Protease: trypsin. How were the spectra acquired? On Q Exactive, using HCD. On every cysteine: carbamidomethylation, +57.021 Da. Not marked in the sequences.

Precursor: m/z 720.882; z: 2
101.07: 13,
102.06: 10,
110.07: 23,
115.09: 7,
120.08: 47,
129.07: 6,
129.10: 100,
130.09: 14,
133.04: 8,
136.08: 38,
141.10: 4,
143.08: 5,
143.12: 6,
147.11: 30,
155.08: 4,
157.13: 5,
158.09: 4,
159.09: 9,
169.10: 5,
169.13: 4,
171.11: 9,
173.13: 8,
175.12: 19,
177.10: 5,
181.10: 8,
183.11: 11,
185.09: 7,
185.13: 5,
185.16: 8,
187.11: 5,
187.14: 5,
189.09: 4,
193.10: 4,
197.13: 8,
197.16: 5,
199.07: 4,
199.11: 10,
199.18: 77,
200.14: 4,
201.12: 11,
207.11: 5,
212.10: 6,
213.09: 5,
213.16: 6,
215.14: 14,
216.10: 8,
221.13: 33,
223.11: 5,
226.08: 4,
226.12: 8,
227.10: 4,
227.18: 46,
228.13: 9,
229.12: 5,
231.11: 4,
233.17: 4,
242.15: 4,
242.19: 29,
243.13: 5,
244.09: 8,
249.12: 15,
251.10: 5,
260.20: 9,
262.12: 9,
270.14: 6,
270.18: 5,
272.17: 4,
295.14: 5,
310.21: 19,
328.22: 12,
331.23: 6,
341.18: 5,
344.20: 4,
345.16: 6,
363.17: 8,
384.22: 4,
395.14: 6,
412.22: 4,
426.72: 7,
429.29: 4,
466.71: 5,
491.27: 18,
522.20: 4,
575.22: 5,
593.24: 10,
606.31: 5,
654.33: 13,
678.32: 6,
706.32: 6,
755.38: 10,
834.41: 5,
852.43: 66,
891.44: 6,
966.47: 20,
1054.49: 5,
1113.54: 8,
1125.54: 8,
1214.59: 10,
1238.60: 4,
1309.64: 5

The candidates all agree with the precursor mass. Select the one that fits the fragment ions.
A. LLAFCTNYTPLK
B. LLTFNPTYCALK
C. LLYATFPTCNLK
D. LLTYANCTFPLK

LLTFNPTYCALK, choice B.

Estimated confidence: near certain
Identified fragments: 147.11 y1 | 260.20 y2 | 331.23 y3 | 491.27 y4 | 654.33 y5 | 755.38 y6 | 852.43 y7 | 426.72 y7(2+) | 966.47 y8 | 1113.54 y9 | 1214.59 y10 | 227.18 b2 | 328.22 b3 | 129.10 y1-H2O | 130.09 y1-NH3 | 242.19 y2-H2O | 310.21 b3-H2O | 199.18 a2 | 157.13 internal AL-CO | 171.11 internal PT-CO | 181.10 internal PT-H2O | 185.13 internal AL | 187.14 internal LT-CO | 197.13 internal LT-H2O | 199.11 internal PT | 212.10 internal NP | 215.14 internal LT | 221.13 internal TF-CO | 231.11 internal TF-H2O | 249.12 internal TF | 262.12 internal FN | 345.16 internal CAL | 363.17 internal TFN | 395.14 internal YCA | 522.20 internal PTYC | 593.24 internal PTYCA | 120.08 F immonium | 133.04 C(cam) immonium | 136.08 Y immonium